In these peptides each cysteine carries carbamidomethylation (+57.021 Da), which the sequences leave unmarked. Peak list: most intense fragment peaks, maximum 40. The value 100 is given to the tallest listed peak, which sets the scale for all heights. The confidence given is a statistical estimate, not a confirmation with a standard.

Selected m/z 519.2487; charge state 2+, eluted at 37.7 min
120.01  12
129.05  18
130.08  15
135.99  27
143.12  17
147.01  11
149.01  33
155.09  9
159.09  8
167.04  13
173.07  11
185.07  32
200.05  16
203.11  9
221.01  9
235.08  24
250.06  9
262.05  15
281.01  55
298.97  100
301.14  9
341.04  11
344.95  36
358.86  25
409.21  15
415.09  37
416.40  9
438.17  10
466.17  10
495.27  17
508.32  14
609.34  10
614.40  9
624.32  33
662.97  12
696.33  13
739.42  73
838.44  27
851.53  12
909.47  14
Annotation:
y1 185.07
y3 495.27
y4 624.32
y5 739.42
y6 838.44
y7 909.47
b2 129.05
b3 200.05
y1-H2O 167.04
F immonium 120.01
Y immonium 135.99
Putative peptide: GAAVDEYFR[Label:13C(6)15N(4)] [high]
Modifications: a heavy SILAC label on R9 | Molecular formula: C40[13C]6H66N8[15N]4O15 | Calculated mass: 1036.4853 Da | Matched intensity: 34% | Bond coverage: 6 of 8 | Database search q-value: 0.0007 | Protein match: Histone-arginine methyltransferase CARM1 (CARM1, Q86X55) | Location: 328-336 | Taxon: Homo sapiens | Observed mass: 1036.483 Da

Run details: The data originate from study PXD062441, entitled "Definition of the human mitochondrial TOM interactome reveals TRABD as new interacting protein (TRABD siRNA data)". organism=Homo sapiens. Recorded for this sample: strain: HEK293 Flp-In T-REx; material: whole cell lysate; medium: SILAC DMEM high glucose with 10% dialyzed FBS; time: 72 h after siRNA transfection; silac mix: TRABD siRNA versus non-targeting siRNA. Digest: trypsin. Fragmentation by HCD; spectra measured on Orbitrap Ascend. Fragment tolerance: 0.5 m/z.